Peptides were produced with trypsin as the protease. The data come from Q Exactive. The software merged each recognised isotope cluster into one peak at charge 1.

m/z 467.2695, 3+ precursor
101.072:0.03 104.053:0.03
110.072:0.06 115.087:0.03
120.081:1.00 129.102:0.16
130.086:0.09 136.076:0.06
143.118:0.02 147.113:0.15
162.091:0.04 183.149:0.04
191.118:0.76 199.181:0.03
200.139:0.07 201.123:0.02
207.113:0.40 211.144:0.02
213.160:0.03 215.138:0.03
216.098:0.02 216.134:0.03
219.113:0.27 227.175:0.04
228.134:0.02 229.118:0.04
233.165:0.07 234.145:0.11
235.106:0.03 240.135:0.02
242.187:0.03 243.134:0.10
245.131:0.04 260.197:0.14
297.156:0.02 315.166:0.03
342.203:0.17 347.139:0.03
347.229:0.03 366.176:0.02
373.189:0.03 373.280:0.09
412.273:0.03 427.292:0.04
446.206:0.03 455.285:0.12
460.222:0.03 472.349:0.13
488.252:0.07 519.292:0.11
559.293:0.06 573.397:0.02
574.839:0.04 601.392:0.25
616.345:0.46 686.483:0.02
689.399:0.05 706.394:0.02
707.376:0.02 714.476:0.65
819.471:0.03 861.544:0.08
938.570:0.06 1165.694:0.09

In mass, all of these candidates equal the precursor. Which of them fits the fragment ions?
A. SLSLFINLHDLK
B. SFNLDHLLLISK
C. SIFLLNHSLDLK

Choose B, SFNLDHLLLISK. Compare the matched b and y ions: 3 for A, 9 for B and 3 for C.

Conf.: secure
Marked peaks: 147.113 [y(1)]; 234.145 [y(2)]; 347.229 [y(3)]; 573.397 [y(5)]; 686.483 [y(6)]; 412.273 [y(7)(2+)]; 938.570 [y(8)]; 1165.694 [y(10)]; 235.106 [b(2)]; 129.102 [y(1)-H2O]; 130.086 [y(1)-NH3]; 216.134 [y(2)-H2O]; 574.839 [y(10)-NH3(2+)]; 207.113 [a(2)]; 366.176 [internal-LDH]; 427.292 [internal-LLIS]; 110.072 [imm H]; 120.081 [imm F]